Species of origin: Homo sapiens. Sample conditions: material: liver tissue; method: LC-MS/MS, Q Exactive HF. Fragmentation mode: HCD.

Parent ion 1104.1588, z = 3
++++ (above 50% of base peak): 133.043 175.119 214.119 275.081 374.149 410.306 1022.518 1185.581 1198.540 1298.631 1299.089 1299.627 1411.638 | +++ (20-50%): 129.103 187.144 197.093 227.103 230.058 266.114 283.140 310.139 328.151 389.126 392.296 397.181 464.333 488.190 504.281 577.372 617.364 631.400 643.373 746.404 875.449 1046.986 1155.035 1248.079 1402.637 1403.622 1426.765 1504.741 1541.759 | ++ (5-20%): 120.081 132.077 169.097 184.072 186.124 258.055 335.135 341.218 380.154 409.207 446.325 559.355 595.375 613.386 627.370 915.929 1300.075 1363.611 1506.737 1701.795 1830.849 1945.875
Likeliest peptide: VNC[+57.0215]NPETVSTDFDEC[+57.0215]DKLYFEELSLER with an M+1 precursor
Posterior probability: 90%
Explained intensity: 59%
Backbone bonds with an ion: 19 of 26
Species: Homo sapiens
Precursor neutral mass: 3309.455 Da (M+1 peak)
Order not fixed by the main ion series: V1-N2, P5-T7, T10-D11, K17-L18, S24-E26
Assigned peaks:
- internal NC[+57.0215], 275.081
- y9, 1185.581
- y23++, 1411.638
- y19++, 1198.540
- b2, 214.119
- y8, 1022.518
- y1, 175.119
- imm. C(cam), 133.043
- b3, 374.149
- internal PE, 227.103
- internal PET, 328.151
- y20++, 1248.079
- y7, 875.449
- y11, 1426.765
- internal PET-H2O, 310.139
- y6, 746.404
- y4, 504.281
- y5, 617.364
- y18++, 1155.035
- b4, 488.190
- b23++, 1403.622
- y16++, 1046.986
- y12, 1541.759
- internal NC[+57.0215]N, 389.126
- b2-NH3, 197.093
- y23-H2O++, 1402.637
- y14, 1830.849
- y14++, 915.929
- a2, 186.124
- y13, 1701.795
- imm. F, 120.081
- y15, 1945.875